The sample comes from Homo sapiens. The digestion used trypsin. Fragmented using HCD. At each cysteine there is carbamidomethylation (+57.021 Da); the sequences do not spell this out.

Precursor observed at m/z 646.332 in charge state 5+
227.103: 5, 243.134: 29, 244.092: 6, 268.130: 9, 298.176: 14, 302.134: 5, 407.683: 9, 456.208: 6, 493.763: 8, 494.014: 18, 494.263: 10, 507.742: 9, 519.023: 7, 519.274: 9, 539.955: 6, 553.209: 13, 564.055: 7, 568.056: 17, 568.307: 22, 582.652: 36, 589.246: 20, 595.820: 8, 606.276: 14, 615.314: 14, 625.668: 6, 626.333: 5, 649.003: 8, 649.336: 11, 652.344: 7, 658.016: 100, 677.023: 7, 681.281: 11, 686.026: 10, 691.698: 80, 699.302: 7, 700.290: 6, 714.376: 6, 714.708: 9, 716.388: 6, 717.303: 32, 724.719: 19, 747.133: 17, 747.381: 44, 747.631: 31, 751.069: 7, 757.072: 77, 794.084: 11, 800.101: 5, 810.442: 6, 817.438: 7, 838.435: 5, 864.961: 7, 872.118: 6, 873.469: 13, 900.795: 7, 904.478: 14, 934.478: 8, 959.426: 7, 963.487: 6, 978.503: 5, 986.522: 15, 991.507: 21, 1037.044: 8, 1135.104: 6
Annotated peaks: 873.47 is y_16++, 582.65 is y_16+++, 625.67 is y_17+++ +E, 986.52 is y_18++ +P, 658.02 is y_18+++, 1037.04 is y_19++ +T, 691.70 is y_19+++, 724.72 is y_20+++ +V, 1135.10 is y_21++ +P, 757.07 is y_21+++, 900.80 is y_25+++, 934.48 is y_26+++ +T, 963.49 is y_27+++ +S, 243.13 is b_2 +LE, 959.43 is b_9, 864.96 is y_16-NH3++, 227.10 is EP internal, 244.09 is DQ internal, 298.18 is PVT internal, 589.25 is PSTSTD internal
Interpretation: LEPSTSTDQPVTPEPTSQATRGRTNRSSVK [0.90]
PTMs: none; Molecular formula: C132H223N43O51; Theoretical neutral mass: 3226.6178 Da; Backbone bonds with an ion: 10 of 29; From protein: Mediator of DNA damage checkpoint protein 1 (MDC1, Q14676); Residues: 1414-1443; Precursor neutral mass: 3226.624 Da; Order taken from the database: L1-E2, S6-Q9, P15-K30